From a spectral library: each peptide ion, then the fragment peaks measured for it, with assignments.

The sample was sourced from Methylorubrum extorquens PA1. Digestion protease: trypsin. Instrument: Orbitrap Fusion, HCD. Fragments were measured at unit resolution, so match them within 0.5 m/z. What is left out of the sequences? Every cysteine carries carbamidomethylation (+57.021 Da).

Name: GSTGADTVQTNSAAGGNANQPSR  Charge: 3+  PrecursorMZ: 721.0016
900.5(1.00) y9
359.2(0.96) y3
971.5(0.62) y10
601.3(0.44) y5
901.5(0.41) y9 M+1
672.4(0.37) y6
972.6(0.34) y10 M+1
751.2(0.31)
450.8(0.24)
843.5(0.23) y8
487.3(0.23) y4
413.5(0.22)
671.3(0.20) b8-H2O
673.6(0.19) y6 M+1
485.2(0.19)
1042.6(0.19) y11
542.3(0.17)
244.1(0.17) y2-H2O or y4(2+)
602.4(0.16) y5 M+1
533.4(0.16)
684.4(0.16)
508.3(0.15)
486.6(0.15) y10(2+)
817.1(0.15)
818.1(0.15)
285.1(0.14) b4-H2O
655.4(0.14) y6-NH3
912.3(0.14)
414.4(0.14)
484.3(0.13)
887.2(0.13)
469.2(0.13) y4-H2O
175.0(0.13) y1
712.4(0.13)
228.1(0.13) b3-H2O
478.8(0.13)
691.3(0.13)
737.2(0.13) y15(2+)
341.2(0.13) y3-H2O
844.5(0.12) y8 M+1
Confidence: firm, 99%